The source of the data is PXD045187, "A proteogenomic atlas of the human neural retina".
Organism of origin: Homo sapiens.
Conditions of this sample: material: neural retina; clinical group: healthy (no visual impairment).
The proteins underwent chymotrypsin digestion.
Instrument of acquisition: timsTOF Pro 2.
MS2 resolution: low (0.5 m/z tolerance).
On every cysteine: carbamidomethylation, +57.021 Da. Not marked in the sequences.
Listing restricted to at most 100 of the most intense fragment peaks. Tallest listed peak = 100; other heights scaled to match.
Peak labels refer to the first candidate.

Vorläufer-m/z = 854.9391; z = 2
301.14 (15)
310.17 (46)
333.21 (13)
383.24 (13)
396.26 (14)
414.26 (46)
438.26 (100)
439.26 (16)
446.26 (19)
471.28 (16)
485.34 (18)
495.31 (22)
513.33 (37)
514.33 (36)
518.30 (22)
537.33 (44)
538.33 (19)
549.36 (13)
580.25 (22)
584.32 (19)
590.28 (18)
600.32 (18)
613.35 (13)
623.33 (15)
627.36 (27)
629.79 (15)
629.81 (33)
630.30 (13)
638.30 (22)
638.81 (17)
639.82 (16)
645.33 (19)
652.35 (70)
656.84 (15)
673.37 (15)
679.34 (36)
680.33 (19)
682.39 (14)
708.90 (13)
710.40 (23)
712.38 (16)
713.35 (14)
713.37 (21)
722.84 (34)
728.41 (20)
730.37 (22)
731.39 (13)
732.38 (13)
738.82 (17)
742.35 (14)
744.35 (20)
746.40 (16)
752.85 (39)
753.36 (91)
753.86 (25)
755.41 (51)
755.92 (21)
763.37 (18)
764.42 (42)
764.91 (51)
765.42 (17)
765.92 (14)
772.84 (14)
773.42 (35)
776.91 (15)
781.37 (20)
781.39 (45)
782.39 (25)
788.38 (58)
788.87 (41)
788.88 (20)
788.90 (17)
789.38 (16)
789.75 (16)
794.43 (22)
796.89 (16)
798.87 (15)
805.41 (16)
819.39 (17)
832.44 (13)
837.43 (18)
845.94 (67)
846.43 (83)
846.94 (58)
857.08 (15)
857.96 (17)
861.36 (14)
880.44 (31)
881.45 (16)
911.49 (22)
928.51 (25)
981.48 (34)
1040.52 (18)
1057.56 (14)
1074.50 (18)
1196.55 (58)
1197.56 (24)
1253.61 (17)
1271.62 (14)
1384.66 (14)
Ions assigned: 310.17: y2; 396.26: b5-18; 414.26: b5; 438.26: y3; 439.26: y3 13C; 485.34: a6; 495.31: b6-18; 513.33: b6; 537.33: y4; 538.33: y4 13C; 627.36: b7; 652.35: y5; 710.40: b8-18; 728.41: b8; 763.37: y6-18; 776.91: y14(2+); 781.39: y6; 782.39: y6 13C; 805.41: y15(2+); 846.43: precursor-18(2+); 880.44: y7; 881.45: y7 13C; 911.49: b10-17; 928.51: b10; 981.48: y8; 1040.52: b11-17; 1057.56: b11; 1196.55: y10; 1197.56: y10 13C; 1253.61: b13-18; 1271.62: b13
Possible sequences:
#1 VGGLSVNTTVEDVKQY, high
Precursor mass error: -2.5 ppm | Explained intensity: 38% | Bond coverage: 12 of 15 | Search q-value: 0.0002 | Protein match: RNA-binding protein Musashi homolog 1 (MSI1, O43347) | Location: 113-128 | Taxon: Homo sapiens | Neutral mass: 1707.864 Da